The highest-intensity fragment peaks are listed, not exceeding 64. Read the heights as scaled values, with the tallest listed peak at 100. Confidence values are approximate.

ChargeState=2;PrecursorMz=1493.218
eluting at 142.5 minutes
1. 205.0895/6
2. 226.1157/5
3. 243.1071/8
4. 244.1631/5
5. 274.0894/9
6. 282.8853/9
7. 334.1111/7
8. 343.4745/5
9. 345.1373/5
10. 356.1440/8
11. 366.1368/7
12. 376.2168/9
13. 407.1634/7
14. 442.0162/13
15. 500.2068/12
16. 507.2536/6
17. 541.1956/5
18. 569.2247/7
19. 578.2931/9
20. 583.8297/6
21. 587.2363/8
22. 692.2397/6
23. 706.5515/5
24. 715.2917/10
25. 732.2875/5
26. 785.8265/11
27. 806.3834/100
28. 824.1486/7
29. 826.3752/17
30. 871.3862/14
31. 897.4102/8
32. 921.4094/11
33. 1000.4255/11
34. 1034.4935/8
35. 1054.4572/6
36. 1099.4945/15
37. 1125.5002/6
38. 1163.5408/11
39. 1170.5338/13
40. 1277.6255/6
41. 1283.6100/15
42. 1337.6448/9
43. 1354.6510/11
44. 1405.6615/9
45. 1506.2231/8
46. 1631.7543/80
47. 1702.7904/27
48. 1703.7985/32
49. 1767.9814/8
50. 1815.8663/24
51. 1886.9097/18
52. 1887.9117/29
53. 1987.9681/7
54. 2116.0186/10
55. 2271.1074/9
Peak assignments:
y7	806.3834
y14	1631.7543
y15 13C	1703.7985
y17 13C	1887.9117
y15	1702.7904
y16	1815.8663
y17	1886.9097
b14	1283.6100
b12	1099.4945
b10	871.3862
b13	1170.5338
b6	500.2068
b11	1000.4255
y8	921.4094
b15	1354.6510
y10	1163.5408
b8	715.2917
y5	578.2931
y12	1405.6615
y3	376.2168
y21	2271.1074
b7	587.2363
internal PEE	356.1440
y9	1034.4935
b4	243.1071
b7-18	569.2247
y4	507.2536
internal QES	345.1373
Candidate: AGGGQESQGVEVALAPEELELDPMAMTQK, 99%
Elemental formula: C125H205N33O47S2; Calculated mass: 2984.4107 Da; Matched intensity: 72%; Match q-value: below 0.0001; Protein's organism: Sparus aurata; Observed mass: 2984.421 Da; Order not shown by the fragments: A1-G4, Q5-E6, G9-V10, P16-E17, E18-L19, P23-M24, T27-K29

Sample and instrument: Species sampled: Sparus aurata. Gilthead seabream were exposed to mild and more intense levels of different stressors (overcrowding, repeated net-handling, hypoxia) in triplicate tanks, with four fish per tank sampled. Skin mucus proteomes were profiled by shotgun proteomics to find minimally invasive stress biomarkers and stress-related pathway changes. Experimental condition: material: skin mucus; treatment: hypoxia. Digestion: trypsin. Source instrument: Q Exactive.